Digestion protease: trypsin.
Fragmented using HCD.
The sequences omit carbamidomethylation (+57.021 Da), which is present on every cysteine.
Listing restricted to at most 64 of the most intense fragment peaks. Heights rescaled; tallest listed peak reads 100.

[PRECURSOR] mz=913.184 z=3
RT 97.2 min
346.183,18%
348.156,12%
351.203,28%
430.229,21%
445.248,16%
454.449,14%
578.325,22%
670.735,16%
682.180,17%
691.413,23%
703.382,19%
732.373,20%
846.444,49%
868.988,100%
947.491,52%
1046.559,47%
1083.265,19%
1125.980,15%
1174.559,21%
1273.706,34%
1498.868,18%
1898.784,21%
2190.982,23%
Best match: FAELSVLAGIPPGVINIVTGSGSLVGNR (prob. 90%)
PTMs: none | Molecular formula: C123H205N33O37 | Theoretical neutral mass: 2736.5174 Da | Explained intensity: 52% | Backbone bonds with an ion: 7 of 27 | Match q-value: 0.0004 | Measured neutral mass: 2736.530 Da | Stretches of unproven order: F1-E3, L4-I10, P11-I17, G20-L24, G26-R28
Labelled peaks:
- y18++, 868.988
- y10, 947.491
- y9, 846.444
- y11, 1046.559
- internal PPGV, 351.203
- y3, 346.183
- y4, 445.248
- b3, 348.156